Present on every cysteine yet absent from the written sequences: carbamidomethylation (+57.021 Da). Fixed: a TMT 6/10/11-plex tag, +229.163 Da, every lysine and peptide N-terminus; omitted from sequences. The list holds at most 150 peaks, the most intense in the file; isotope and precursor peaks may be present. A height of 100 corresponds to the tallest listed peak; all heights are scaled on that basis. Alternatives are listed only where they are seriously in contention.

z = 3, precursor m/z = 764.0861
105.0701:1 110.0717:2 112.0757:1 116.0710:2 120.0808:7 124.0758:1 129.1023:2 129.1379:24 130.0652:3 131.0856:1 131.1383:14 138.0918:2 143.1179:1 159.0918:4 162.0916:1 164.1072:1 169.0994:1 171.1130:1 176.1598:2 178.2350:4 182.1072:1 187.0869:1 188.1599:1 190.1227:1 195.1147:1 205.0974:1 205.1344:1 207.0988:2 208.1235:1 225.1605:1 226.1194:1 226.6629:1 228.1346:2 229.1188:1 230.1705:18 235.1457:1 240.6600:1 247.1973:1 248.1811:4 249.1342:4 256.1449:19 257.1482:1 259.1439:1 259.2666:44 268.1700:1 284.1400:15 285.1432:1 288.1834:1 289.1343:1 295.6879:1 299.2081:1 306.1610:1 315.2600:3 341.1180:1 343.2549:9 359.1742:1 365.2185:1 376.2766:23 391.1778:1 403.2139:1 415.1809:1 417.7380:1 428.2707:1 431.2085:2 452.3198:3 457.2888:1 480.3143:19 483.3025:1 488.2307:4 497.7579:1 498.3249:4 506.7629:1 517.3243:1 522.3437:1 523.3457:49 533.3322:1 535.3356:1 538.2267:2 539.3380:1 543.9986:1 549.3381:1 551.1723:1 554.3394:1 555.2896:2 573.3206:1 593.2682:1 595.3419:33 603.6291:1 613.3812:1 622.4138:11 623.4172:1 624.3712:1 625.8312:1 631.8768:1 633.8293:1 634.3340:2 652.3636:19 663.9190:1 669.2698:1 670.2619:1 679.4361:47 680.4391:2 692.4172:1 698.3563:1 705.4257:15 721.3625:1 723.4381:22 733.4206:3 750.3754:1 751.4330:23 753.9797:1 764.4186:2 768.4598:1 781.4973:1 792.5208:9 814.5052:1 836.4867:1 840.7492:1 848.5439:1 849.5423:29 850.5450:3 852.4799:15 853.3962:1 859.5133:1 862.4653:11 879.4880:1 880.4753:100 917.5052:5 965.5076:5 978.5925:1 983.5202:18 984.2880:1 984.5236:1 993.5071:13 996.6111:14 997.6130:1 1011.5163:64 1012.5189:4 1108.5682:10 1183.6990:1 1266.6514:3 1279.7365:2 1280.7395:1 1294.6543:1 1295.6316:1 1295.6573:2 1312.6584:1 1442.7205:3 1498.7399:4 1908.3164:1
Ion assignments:
- 110.0717: imm H
- 120.0808: imm F
- 129.1379: reporter ion
- 131.1383: reporter ion
- 143.1179: internal GL-CO
- 159.0918: imm W
- 171.1130: internal GL
- 205.0974: internal FG
- 228.1346: internal GLG
- 229.1188: internal VE
- 230.1705: cleaved tag
- 240.6600: b2²⁺
- 256.1449: internal PW-CO
- 257.1482: internal PW-CO+i
- 284.1400: internal PW
- 285.1432: internal PW+i
- 315.2600: a1
- 343.2549: b1
- 376.2766: y1
- 391.1778: internal WFG
- 415.1809: internal MPW
- 431.2085: internal PWF
- 452.3198: a2
- 480.3143: b2
- 488.2307: internal PWFG
- 523.3457: y2
- 595.3419: b3
- 622.4138: y3
- 623.4172: y3+i
- 624.3712: a4
- 652.3636: b4
- 679.4361: y4
- 680.4391: y4+i
- 721.3625: b10²⁺
- 723.4381: a5
- 733.4206: b5-H2O
- 751.4330: b5
- 792.5208: y5
- 849.5423: y6
- 850.5450: y6+i
- 852.4799: a6
- 862.4653: b6-H2O
- 880.4753: b6
- 965.5076: y15-H2O²⁺
- 983.5202: a7
- 984.5236: a7+i
- 993.5071: b7-H2O
- 996.6111: y7
- 997.6130: y7+i
- 1011.5163: b7
- 1012.5189: b7+i
- 1108.5682: b8
- 1266.6514: a9
- 1279.7365: y9
- 1280.7395: y9+i
- 1294.6543: b9
- 1295.6573: b9+i
- 1498.7399: b11
Candidate peptides: {"LHN(deam)GVEMPWFGLGVFK": "99%"}
Molecular formula: C104[13C]8H166N22[15N]2O25S | Calculated mass: 2289.2386 Da | Explained intensity: 81% | Organism: Bacillus subtilis

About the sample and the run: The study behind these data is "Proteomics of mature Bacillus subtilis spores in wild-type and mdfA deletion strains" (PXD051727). Organism: Bacillus subtilis PY79. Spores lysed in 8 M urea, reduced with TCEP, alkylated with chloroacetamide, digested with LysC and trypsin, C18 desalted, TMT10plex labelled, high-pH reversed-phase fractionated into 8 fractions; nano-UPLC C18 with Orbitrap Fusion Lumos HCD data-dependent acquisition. The sample: strain: PY79; material: mature spores; extract: high pH reversed-phase peptide fraction; fraction: 7. The sample was digested using trypsin.